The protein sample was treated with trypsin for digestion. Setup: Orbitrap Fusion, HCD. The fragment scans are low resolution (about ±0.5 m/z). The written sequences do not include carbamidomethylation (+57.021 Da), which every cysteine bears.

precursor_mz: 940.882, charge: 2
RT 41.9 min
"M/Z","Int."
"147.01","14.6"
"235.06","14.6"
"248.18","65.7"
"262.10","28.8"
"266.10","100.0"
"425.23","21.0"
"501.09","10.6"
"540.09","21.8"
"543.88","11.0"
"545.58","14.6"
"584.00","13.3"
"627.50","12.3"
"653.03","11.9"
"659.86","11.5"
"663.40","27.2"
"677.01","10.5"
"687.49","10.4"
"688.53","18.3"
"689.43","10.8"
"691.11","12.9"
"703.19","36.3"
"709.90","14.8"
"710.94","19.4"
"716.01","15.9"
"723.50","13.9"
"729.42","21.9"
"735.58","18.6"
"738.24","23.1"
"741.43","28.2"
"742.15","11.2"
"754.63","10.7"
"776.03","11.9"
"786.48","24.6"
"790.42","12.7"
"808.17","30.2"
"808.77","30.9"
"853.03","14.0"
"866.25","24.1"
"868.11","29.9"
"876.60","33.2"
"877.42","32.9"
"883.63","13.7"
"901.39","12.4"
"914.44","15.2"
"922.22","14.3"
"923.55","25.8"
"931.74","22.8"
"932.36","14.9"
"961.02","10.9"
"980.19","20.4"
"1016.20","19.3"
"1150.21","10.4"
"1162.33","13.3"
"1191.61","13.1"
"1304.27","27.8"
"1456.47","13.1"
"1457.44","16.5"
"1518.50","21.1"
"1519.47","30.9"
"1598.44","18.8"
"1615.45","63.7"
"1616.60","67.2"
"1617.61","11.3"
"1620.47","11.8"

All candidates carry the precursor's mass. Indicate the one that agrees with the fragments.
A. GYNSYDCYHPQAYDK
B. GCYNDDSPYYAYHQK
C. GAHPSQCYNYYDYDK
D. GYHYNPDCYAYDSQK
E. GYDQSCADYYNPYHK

Pick C, GAHPSQCYNYYDYDK.

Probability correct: 99%
Peak assignments:
147.01  y_1
248.18  b_3-H2O
262.10  y_2
266.10  b_3
425.23  y_3
540.09  y_4
703.19  y_5
738.24  b_7
808.77  y_12++
866.25  y_6
876.60  y_13++
901.39  b_8
931.74  p-H2O++
980.19  y_7
1456.47  b_12
1518.50  y_11
1598.44  y_12-NH3
1615.45  y_12
1616.60  y_12 13C